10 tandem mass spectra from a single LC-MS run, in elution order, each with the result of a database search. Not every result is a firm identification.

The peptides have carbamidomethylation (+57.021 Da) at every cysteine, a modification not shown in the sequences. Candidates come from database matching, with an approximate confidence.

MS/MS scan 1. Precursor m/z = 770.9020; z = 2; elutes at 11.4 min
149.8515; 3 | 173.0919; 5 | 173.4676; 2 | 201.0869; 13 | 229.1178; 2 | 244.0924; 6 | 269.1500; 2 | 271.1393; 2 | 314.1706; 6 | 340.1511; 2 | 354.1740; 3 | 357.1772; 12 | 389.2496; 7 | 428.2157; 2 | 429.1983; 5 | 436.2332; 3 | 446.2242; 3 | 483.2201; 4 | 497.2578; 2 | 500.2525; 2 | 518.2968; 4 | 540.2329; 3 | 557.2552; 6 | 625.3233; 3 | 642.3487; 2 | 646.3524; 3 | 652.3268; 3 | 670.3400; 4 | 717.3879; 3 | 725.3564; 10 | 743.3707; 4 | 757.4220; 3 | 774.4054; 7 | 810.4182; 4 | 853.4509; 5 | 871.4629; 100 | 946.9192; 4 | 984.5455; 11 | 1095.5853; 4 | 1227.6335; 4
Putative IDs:
- AELDQLPGAQEK(+114.04)K, probability 98%
Theoretical neutral mass: 1539.7893 Da; Error: +0.1 ppm; Measured neutral mass: 1539.789 Da
What each peak is:
173.0919 → a2
201.0869 → b2
229.1178 → internal-LD
244.0924 → internal-DQ
314.1706 → b3
354.1740 → internal-PGAQ
357.1772 → internal-LDQ
389.2496 → y2
429.1983 → b4
436.2332 → y7++
483.2201 → internal-PGAQE
518.2968 → y3
540.2329 → b5-NH3
557.2552 → b5
642.3487 → a6
646.3524 → y4
652.3268 → b6-H2O
670.3400 → b6
717.3879 → y5
725.3564 → internal-PGAQEK(+114.04)
774.4054 → y6
853.4509 → y7-H2O
871.4629 → y7
984.5455 → y8
1095.5853 → y9-NH3
1227.6335 → y10

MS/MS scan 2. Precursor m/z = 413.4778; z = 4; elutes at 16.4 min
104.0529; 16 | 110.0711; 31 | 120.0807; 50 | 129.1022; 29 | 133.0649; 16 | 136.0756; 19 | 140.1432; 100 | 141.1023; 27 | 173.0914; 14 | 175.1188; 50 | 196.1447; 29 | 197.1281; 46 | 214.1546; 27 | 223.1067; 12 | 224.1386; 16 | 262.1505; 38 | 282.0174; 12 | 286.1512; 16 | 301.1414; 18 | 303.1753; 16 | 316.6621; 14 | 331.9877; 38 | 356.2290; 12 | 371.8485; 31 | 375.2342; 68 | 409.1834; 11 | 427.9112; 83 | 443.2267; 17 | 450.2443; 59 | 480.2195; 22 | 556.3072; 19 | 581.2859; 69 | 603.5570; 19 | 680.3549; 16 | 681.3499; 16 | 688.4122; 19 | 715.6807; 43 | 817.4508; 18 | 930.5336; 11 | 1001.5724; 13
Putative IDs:
- QLPSSHALEAK(+114.04)LSR, probability 99%
Theoretical neutral mass: 1649.8849 Da; Error: -1.7 ppm; Measured neutral mass: 1649.882 Da
What each peak is:
110.0711 → H immonium
175.1188 → y1
214.1546 → a2
224.1386 → b2-H2O
262.1505 → y2
316.6621 → b6-H2O++
375.2342 → y3
409.1834 → internal-PSSH
443.2267 → internal-EAK(+114.04)
480.2195 → internal-PSSHA
556.3072 → internal-LEAK(+114.04)
688.4122 → y5
817.4508 → y6
930.5336 → y7
1001.5724 → y8

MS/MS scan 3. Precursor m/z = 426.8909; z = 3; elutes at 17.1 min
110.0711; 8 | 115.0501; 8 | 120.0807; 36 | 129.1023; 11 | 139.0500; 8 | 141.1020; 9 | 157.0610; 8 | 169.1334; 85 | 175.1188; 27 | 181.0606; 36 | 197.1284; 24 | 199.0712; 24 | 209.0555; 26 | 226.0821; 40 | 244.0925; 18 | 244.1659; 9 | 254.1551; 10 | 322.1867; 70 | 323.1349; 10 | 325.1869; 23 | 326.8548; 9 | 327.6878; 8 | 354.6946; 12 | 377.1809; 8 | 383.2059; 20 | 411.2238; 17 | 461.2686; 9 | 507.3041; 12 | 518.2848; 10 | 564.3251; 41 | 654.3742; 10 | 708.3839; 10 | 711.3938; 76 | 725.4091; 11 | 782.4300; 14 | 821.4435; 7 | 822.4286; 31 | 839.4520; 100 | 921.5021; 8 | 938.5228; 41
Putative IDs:
- ENPVQFK(+114.04)FR, probability 99%
Theoretical neutral mass: 1277.6517 Da; Error: -0.6 ppm; Measured neutral mass: 1277.651 Da
What each peak is:
120.0807 → F immonium
169.1334 → internal-PV-CO
175.1188 → y1
197.1284 → internal-PV
226.0821 → b2-H2O
244.0925 → b2
322.1867 → y2
323.1349 → b3-H2O
325.1869 → internal-PVQ
518.2848 → y7++
564.3251 → y3
711.3938 → y4
822.4286 → y5-NH3
839.4520 → y5
921.5021 → y6-NH3
938.5228 → y6

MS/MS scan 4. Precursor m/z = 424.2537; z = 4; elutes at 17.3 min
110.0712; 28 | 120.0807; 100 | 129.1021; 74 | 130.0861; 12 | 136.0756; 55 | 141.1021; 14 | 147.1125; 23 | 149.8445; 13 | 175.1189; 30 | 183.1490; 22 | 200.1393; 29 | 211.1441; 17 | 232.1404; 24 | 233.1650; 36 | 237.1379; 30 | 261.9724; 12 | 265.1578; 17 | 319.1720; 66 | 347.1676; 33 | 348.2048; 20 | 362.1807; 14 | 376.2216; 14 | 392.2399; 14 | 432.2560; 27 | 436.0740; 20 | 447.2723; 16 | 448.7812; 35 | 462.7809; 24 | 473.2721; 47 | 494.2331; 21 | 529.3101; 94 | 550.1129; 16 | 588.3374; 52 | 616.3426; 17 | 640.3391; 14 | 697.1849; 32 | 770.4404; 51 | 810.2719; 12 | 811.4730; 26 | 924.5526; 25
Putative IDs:
- KTEK(+114.04)PLILQPLGSR, probability 80%
- K(+114.04)TEKPLILQPLGSR, probability 10%
The doubt is over which residue is modified.
Measured neutral mass: 1692.986 Da
What each peak is (top candidate):
175.1189 → y1
265.1578 → y5++
319.1720 → y3
432.2560 → y4
462.7809 → b7++
529.3101 → y5
640.3391 → y6-NH3
811.4730 → b6
924.5526 → b7

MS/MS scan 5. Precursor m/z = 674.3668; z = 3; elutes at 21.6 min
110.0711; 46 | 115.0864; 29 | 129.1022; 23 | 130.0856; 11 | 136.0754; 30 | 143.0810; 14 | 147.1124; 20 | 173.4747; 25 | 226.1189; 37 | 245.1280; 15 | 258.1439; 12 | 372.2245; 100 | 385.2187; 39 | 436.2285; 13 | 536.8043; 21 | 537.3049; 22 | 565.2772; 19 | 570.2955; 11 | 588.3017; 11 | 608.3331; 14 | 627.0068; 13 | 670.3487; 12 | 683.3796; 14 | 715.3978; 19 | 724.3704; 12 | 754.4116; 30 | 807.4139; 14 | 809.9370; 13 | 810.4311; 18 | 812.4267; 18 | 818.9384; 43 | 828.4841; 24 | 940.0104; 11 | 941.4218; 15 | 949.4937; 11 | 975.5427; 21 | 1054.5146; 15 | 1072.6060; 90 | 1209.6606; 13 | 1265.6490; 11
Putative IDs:
- AAK(+114.04)EANIHPFIETLPQK, probability 99%
Theoretical neutral mass: 2020.0742 Da; Error: +2.2 ppm; Measured neutral mass: 2020.079 Da
What each peak is:
110.0711 → H immonium
115.0864 → a2
129.1022 → y1-H2O
130.0856 → y1-NH3
143.0810 → b2
147.1124 → y1
226.1189 → internal-PQ
245.1280 → internal-PF
258.1439 → y2-NH3
372.2245 → y3
385.2187 → b3
436.2285 → internal-ANIH
536.8043 → y9++
537.3049 → y9++ isotope
588.3017 → b10-H2O++
627.0068 → y15+++
715.3978 → y6
754.4116 → y13++
809.9370 → y14-H2O++
810.4311 → y14-NH3++
812.4267 → b7
818.9384 → y14++
828.4841 → y7
940.0104 → y15++
949.4937 → b8
975.5427 → y8
1072.6060 → y9
1209.6606 → y10

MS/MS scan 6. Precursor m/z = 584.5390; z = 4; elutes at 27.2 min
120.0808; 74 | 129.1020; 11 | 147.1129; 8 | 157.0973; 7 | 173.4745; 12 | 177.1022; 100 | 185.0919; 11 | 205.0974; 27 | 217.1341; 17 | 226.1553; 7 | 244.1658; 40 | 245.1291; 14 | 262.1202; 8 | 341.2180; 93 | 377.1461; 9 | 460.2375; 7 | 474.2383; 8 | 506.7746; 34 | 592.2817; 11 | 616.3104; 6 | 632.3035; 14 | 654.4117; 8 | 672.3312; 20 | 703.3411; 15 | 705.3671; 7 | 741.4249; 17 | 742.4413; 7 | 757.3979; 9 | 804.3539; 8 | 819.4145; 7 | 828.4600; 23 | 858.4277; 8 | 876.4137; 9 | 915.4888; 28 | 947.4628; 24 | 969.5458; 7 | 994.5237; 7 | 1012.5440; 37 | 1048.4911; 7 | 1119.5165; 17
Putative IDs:
- GFGDPFSGKDPFAPSSSAK(+114.04)PPK, probability 90%
Theoretical neutral mass: 2334.1281 Da; Error: -0.5 ppm; Measured neutral mass: 2334.127 Da
What each peak is:
120.0808 → F immonium
129.1020 → y1-H2O
147.1129 → y1
157.0973 → internal-PS-CO
177.1022 → a2
185.0919 → internal-PS
205.0974 → b2
217.1341 → internal-PF-CO
226.1553 → y2-H2O
244.1658 → y2
245.1291 → internal-PF
262.1202 → b3
341.2180 → y3
377.1461 → b4
506.7746 → y9++
632.3035 → internal-PFSGKD
672.3312 → internal-PSSSAK(+114.04)
741.4249 → y6
828.4600 → y7
915.4888 → y8
994.5237 → y9-H2O
1012.5440 → y9

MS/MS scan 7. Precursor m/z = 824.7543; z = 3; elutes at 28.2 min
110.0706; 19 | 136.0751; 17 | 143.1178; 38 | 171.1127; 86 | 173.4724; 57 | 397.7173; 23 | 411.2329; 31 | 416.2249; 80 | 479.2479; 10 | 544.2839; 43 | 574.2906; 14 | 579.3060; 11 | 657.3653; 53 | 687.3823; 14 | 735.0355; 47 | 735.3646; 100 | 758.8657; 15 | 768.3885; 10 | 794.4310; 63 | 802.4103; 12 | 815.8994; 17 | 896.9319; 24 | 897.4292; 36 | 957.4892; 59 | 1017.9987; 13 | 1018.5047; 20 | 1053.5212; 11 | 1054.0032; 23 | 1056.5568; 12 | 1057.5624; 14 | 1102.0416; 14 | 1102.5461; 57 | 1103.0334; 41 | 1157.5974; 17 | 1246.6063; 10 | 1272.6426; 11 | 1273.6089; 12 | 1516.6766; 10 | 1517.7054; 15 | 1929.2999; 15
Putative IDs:
- AVVPAK(+114.04)YLDEDTVYHLQPSGR, probability 99%
Theoretical neutral mass: 2471.2445 Da; Error: -1.4 ppm; Measured neutral mass: 2471.241 Da
What each peak is:
110.0706 → H immonium
136.0751 → Y immonium
143.1178 → a2
171.1127 → b2
397.7173 → y7++
411.2329 → internal-PAK(+114.04)
416.2249 → y4
479.2479 → y8++
544.2839 → y5
579.3060 → y10++
657.3653 → y6
687.3823 → internal-PAK(+114.04)YL
735.0355 → y18+++
735.3646 → y18+++ isotope
794.4310 → y7
802.4103 → internal-PAK(+114.04)YLD
896.9319 → y15++
897.4292 → y15++ isotope
957.4892 → y8
1017.9987 → y16++
1018.5047 → y16++ isotope
1053.5212 → y17++
1056.5568 → y9
1057.5624 → y9 isotope
1102.0416 → y18++
1157.5974 → y10
1272.6426 → y11

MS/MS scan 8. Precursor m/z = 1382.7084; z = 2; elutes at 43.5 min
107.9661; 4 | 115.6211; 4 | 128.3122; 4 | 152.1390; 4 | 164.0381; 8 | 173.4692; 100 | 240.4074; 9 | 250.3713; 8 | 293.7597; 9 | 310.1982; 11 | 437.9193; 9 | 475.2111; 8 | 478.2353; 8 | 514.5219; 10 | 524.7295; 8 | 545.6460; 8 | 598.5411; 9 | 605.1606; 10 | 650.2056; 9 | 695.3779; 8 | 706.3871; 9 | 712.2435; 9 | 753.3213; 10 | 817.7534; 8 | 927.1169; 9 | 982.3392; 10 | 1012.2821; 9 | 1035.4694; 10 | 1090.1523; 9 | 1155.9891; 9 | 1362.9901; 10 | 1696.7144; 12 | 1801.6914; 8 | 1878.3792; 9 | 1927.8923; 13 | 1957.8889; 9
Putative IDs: no peptide assigned
Measured neutral mass: 2763.402 Da

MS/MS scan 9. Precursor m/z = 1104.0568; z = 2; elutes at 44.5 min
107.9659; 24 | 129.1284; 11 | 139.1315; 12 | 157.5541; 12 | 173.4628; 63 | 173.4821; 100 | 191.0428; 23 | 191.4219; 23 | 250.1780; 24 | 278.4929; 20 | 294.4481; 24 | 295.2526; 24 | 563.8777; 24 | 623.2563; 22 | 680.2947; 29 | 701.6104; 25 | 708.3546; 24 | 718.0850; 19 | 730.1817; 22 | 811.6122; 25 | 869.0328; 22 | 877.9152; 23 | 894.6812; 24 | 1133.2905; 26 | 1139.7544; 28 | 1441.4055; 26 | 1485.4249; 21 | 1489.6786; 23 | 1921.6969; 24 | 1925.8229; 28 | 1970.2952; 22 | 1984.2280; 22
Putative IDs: no reliable match
Measured neutral mass: 2206.099 Da

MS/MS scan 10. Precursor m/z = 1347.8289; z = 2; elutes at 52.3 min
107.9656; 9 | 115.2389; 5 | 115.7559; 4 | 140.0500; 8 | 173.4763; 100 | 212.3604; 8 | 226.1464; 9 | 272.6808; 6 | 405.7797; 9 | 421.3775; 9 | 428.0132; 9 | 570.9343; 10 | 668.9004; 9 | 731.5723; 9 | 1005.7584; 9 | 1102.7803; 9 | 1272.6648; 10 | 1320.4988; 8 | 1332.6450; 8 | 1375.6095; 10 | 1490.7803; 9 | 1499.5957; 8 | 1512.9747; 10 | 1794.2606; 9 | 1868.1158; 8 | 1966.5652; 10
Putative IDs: not identified
Measured neutral mass: 2693.643 Da

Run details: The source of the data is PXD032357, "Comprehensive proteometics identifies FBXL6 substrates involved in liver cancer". This one is from Mus musculus. Enzymatic digestion was performed using trypsin. Fragment spectra were generated by HCD and measured on Orbitrap Fusion.